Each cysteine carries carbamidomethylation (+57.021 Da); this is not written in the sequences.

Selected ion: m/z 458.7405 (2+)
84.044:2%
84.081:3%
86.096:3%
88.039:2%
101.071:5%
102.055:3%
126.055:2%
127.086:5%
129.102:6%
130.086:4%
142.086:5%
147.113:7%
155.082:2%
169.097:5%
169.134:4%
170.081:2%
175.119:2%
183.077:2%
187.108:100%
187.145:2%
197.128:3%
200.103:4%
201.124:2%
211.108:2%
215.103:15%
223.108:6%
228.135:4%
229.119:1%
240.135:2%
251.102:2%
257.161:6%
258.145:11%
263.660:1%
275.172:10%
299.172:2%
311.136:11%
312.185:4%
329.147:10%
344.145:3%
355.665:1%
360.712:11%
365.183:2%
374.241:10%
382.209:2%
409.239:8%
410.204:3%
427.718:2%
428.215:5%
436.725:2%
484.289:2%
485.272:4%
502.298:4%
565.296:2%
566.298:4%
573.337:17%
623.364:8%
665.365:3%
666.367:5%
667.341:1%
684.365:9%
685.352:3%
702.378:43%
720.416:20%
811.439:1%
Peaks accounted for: imm(E-H2O) 84.04, imm(K-NH3) 84.08, a1 88.04, imm(Q) 101.07, imm(E) 102.06, y1-H2O 129.10, y1-NH3 130.09, y1 147.11, a2 187.11, internal AQ 200.10, internal VE-CO 201.12, internal VE-H2O 211.11, b2 215.10, internal QV 228.14, internal VE 229.12, y2-H2O 257.16, y2-NH3 258.15, y2 275.17, internal AQV 299.17, internal EAQ-H2O 311.14, internal EAQ 329.15, b3 344.15, y3 374.24, internal VEAQ 428.22, y4-H2O 484.29, y4-NH3 485.27, y4 502.30, y5 573.34, y6-H2O 684.37, y6-NH3 685.35, y6 702.38
ID: DVEAQVQK (almost certain, 99%)
Modifications: none | Elemental formula: C38H65N11O15 | Precursor mass error: +0.3 ppm | Matched intensity: 71% | Bonds covered: 6 of 7 | Taxon: Toxoplasma gondii | Observed mass: 915.466 Da

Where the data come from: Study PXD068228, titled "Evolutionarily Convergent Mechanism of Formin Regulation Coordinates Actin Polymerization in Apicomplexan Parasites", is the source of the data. Organism(s): Toxoplasma gondii ME49. Conditions of this sample: strain: ME49; extract: in-gel tryptic digest. Protein cleavage by trypsin. Measurements were performed with Orbitrap Eclipse as the instrument.